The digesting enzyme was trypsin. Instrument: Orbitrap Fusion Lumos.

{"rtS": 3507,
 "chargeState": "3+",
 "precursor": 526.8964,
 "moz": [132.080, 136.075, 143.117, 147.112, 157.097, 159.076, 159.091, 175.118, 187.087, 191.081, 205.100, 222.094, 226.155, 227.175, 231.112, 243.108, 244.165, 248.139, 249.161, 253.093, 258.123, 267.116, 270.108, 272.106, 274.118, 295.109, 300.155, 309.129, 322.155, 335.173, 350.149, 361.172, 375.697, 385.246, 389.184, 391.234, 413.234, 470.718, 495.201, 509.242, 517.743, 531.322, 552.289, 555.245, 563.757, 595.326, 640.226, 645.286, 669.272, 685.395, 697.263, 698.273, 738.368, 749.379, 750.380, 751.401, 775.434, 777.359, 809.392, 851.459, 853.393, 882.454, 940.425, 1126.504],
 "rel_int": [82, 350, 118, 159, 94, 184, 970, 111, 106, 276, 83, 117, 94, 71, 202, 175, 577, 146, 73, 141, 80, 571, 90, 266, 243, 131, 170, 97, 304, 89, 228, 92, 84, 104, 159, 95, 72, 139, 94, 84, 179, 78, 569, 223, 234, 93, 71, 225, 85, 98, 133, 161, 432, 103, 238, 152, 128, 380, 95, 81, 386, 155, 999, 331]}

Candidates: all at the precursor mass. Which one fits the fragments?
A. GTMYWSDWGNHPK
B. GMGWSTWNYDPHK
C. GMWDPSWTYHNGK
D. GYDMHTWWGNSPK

Option A. Matched b and y ion counts: 12 for A, 1 for B, 1 for C and 2 for D.

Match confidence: confident
Assigned peaks: imm Y (136.08), y1 (147.11), b2 (159.08), imm W (159.09), y2-H2O (226.16), y2 (244.17), y4²⁺ (248.14), int(MY-CO) (267.12), b3-H2O (272.11), int(WS) (274.12), int(MY) (295.11), int(GNH) (309.13), int(YW-CO) (322.16), int(YW) (350.15), y6-NH3²⁺ (361.17), y8²⁺ (470.72), y5 (552.29), y9-NH3²⁺ (555.25), y9²⁺ (563.76), y10²⁺ (645.29), y6 (738.37), y7 (853.39), y8 (940.43), y9 (1126.50)